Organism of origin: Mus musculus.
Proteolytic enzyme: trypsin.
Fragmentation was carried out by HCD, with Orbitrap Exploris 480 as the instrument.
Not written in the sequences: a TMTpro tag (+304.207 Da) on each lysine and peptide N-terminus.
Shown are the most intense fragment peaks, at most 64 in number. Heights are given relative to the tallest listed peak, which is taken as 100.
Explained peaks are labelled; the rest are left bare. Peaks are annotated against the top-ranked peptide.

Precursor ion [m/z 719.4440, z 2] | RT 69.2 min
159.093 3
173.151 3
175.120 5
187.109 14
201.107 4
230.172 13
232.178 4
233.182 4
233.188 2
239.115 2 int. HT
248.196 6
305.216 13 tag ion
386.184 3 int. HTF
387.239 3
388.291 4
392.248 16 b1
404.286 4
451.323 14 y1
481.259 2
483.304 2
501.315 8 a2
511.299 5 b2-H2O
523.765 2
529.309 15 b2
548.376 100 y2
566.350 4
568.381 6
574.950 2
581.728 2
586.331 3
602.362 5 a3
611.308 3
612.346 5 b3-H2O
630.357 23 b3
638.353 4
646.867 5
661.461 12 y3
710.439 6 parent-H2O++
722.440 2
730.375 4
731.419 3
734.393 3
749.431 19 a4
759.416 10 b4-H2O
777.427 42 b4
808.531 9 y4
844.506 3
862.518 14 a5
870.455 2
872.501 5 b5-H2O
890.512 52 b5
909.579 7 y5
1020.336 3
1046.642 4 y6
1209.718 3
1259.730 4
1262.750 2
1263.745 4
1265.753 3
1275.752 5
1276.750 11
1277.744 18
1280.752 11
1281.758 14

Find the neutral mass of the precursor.
1436.873 Da, found by subtracting 1.00728 from the m/z and multiplying the difference by 2.

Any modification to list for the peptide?
No.

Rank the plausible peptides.
SHTFLPK (prob. 0.99)

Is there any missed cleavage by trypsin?
Zero.

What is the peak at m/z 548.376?
You are looking at y2 at m/z 548.376, which corresponds to the last 2 residues (PK), charge 1+.

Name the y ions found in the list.
y1, y2, y3, y4, y5 and y6.